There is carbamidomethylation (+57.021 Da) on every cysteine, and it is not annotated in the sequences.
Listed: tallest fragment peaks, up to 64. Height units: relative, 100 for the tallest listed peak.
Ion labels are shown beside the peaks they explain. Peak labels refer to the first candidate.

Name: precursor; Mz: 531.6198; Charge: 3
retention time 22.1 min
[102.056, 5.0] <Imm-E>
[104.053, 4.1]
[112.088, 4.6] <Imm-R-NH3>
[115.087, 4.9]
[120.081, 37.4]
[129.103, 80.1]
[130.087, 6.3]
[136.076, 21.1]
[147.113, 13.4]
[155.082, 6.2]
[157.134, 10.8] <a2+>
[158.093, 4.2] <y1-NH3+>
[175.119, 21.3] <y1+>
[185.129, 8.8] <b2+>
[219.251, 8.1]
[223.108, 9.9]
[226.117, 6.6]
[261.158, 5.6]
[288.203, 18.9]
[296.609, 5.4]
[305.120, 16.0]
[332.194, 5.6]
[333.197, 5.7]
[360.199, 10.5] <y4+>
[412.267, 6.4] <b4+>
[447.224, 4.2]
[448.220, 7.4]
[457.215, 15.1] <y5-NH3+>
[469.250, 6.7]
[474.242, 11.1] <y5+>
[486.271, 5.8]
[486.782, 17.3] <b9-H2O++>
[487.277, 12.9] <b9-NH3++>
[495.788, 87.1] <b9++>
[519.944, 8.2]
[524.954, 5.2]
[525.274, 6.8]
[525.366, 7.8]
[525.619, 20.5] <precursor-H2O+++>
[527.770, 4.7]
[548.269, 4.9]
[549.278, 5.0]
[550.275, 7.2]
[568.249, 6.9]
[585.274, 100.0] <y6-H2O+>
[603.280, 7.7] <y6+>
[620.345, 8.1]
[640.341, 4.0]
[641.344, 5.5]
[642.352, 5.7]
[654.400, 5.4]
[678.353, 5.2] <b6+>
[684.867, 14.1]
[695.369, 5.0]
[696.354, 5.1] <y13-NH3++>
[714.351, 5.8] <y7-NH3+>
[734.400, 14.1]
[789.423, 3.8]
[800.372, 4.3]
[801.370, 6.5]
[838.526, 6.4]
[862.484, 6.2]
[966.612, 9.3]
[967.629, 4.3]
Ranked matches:
1. LAARLEALKENGGAR and an aluminium ion in place of three protons (+23.958 Da), position not fixed by the fragments: 90%
From protein: Apolipoprotein A-I (APOA1, P02647)
Location: 198-212
Taxon: Homo sapiens
Precursor neutral mass: 1591.838 Da

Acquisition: organism=Homo sapiens. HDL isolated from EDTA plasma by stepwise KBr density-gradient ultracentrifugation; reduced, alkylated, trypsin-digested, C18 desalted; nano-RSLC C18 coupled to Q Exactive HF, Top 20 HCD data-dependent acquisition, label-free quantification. Digested with trypsin.